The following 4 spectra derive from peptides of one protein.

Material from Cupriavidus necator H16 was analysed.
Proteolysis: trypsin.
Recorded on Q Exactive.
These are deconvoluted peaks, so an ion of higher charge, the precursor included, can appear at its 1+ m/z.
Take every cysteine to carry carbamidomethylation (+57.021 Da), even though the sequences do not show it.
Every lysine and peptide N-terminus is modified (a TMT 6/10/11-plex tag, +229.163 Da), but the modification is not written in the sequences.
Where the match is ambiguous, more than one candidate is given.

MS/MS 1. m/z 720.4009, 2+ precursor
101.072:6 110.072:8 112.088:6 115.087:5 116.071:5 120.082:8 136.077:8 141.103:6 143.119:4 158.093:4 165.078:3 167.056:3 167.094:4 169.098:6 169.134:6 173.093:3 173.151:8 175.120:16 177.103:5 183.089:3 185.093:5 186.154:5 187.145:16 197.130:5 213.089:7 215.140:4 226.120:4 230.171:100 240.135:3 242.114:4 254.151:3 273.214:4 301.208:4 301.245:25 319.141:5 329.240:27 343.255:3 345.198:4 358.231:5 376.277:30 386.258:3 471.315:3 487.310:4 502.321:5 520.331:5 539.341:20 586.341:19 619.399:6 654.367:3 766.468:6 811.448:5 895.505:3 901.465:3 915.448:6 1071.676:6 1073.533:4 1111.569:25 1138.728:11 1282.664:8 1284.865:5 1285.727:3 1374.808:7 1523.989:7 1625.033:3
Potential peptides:
  VPVCTDYK	confident, 99%
Peak labels: 136.077 -> imm(Y), 230.171 -> tag ion, 301.245 -> a1, 329.240 -> b1, 376.277 -> y1, 539.341 -> y2, 654.367 -> y3, 901.465 -> b6, 915.448 -> y5, 1111.569 -> y7

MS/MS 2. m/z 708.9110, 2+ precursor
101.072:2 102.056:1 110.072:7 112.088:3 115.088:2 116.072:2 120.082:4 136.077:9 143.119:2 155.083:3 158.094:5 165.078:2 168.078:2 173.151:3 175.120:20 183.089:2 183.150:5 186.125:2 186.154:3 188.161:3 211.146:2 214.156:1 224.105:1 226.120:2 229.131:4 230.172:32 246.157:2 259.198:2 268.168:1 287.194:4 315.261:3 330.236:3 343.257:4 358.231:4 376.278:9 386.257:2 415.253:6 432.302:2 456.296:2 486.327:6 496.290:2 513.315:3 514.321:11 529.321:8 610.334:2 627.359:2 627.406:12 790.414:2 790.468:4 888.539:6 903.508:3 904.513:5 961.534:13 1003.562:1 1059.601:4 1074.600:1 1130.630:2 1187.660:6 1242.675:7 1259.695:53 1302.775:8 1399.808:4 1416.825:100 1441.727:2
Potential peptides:
  GAGVLYNGPIAR	confident, 99%
Peak labels: 112.088 -> imm(R-NH3), 136.077 -> imm(Y), 158.094 -> y1-NH3, 175.120 -> y1, 229.131 -> y2-NH3, 230.172 -> tag ion, 246.157 -> y2, 259.198 -> a1, 268.168 -> internal-GPI, 287.194 -> b1, 330.236 -> a2, 358.231 -> b2, 415.253 -> b3, 456.296 -> y4, 486.327 -> a4, 496.290 -> y5-NH3, 513.315 -> y5, 514.321 -> b4, 610.334 -> y6-NH3, 627.359 -> y6, 627.406 -> b5, 790.468 -> b6, 903.508 -> y8, 904.513 -> b7, 961.534 -> b8, 1059.601 -> y10, 1130.630 -> y11, 1416.825 -> precursor

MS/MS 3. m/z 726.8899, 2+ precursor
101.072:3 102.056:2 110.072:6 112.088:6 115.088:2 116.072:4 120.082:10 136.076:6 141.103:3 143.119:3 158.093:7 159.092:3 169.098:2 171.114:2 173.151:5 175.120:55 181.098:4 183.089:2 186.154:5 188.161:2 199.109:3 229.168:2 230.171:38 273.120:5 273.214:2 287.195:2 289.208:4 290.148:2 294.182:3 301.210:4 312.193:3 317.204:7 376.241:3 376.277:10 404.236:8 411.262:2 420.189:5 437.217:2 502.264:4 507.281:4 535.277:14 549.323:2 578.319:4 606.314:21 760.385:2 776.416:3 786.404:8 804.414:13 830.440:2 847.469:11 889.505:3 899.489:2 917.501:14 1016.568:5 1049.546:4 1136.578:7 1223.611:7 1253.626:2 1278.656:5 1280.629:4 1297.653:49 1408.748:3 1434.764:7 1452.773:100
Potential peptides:
  SSMAPTLVFDR	confident, 99%
Peak labels: 112.088 -> imm(R-NH3), 120.082 -> imm(F), 141.103 -> internal-AP-CO, 158.093 -> y1-NH3, 169.098 -> internal-AP, 171.114 -> internal-PT-CO, 175.120 -> y1, 181.098 -> internal-PT-H2O, 199.109 -> internal-PT, 230.171 -> tag ion, 273.120 -> y2-NH3, 289.208 -> a1, 290.148 -> y2, 294.182 -> internal-PTL-H2O, 312.193 -> internal-PTL, 317.204 -> b1, 376.241 -> a2, 404.236 -> b2, 411.262 -> internal-PTLV, 420.189 -> y3-NH3, 437.217 -> y3, 507.281 -> a3, 535.277 -> b3, 578.319 -> a4, 606.314 -> b4, 776.416 -> a6, 786.404 -> b6-H2O, 804.414 -> b6, 830.440 -> y7-NH3, 847.469 -> y7, 889.505 -> a7, 899.489 -> b7-H2O, 917.501 -> b7, 1016.568 -> b8, 1049.546 -> y9, 1136.578 -> y10, 1278.656 -> b10, 1452.773 -> precursor

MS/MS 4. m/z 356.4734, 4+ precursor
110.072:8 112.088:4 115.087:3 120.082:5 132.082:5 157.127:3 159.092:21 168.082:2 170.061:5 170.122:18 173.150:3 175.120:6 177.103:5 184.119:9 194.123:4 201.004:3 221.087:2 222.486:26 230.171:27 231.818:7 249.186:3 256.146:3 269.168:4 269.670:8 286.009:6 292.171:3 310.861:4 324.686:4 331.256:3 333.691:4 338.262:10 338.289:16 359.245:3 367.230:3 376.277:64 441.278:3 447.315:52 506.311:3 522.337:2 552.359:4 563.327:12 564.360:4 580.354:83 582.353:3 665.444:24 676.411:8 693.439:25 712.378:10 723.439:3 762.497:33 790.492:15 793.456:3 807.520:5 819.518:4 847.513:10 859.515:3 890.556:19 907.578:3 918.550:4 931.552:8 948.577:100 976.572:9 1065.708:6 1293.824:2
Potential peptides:
  HGRLPWAK	confident, 99%
Peak labels: 110.072 -> imm(H), 112.088 -> imm(R-NH3), 159.092 -> imm(W), 184.119 -> b1^2+, 194.123 -> b3^3+, 230.171 -> tag ion, 231.818 -> b4^3+, 367.230 -> b1, 376.277 -> y1, 447.315 -> y2, 552.359 -> a3, 563.327 -> b3-NH3, 580.354 -> b3, 665.444 -> a4, 676.411 -> b4-NH3, 693.439 -> b4, 762.497 -> a5, 790.492 -> b5, 948.577 -> a6, 976.572 -> b6

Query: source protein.
Glutathione hydrolase proenzyme (ggt, Q0KCN2).

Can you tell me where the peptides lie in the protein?
HGRLPWAK (185-192), GAGVLYNGPIAR (261-272), VPVCTDYK (301-308), SSMAPTLVFDR (504-514).

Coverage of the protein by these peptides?
Coverage: 39 of 626 residues, 6%.